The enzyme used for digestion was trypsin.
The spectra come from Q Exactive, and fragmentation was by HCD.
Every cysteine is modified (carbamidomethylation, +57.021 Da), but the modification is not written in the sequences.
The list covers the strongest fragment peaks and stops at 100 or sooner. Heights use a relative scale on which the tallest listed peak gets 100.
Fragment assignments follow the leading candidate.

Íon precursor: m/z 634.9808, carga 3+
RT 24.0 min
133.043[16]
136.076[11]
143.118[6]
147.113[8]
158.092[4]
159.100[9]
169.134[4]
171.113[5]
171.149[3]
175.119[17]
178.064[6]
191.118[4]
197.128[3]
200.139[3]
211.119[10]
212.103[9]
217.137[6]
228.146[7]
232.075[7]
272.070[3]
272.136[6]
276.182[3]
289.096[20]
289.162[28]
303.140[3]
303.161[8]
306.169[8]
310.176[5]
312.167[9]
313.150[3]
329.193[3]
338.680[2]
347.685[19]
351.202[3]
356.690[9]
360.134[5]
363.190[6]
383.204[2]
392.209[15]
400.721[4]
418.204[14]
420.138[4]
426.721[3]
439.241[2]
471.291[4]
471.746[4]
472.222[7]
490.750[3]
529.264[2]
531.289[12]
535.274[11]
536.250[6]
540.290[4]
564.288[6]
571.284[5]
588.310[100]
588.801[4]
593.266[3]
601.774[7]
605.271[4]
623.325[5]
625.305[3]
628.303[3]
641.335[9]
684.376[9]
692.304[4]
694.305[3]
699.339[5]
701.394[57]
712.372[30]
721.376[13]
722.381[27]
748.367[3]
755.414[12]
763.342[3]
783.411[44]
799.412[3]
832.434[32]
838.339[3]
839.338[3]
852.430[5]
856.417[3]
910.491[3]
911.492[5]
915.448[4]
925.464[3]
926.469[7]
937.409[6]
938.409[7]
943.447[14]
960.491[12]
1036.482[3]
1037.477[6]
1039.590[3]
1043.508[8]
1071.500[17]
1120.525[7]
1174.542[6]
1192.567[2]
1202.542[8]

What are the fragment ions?
133.043 Imm-C(cam)
143.118 internal LG-CO
158.092 y1-NH3
171.113 internal LG
175.119 y1
211.119 b2-NH3
212.103 internal PN
228.146 b2
232.075 internal AC
272.136 y2-NH3
289.096 internal CQ
289.162 y2
312.167 b6-H2O++
313.150 internal PNT
347.685 b7-H2O++
351.202 y6++
356.690 b7++
360.134 internal ACQ
383.204 b8-H2O++
392.209 b8++
418.204 y3
420.138 internal CQM
439.241 b4
471.746 y8-H2O++
472.222 b9++
531.289 y4
536.250 b10++
540.290 b5
571.284 y5-NH3
588.310 y5
593.266 b11-NH3++
601.774 b11++
623.325 b6-H2O
641.335 b6
684.376 a7
701.394 y6
712.372 b7
755.414 a8
783.411 b8
832.434 y7
915.448 a9
943.447 b9
960.491 y8
1043.508 a10
1071.500 b10
1120.525 y9
1174.542 y10-NH3
1202.542 b11

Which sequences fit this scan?
ARPNTTAACQMLGLENR
ID confidence: 0.99
Other candidates: nothing close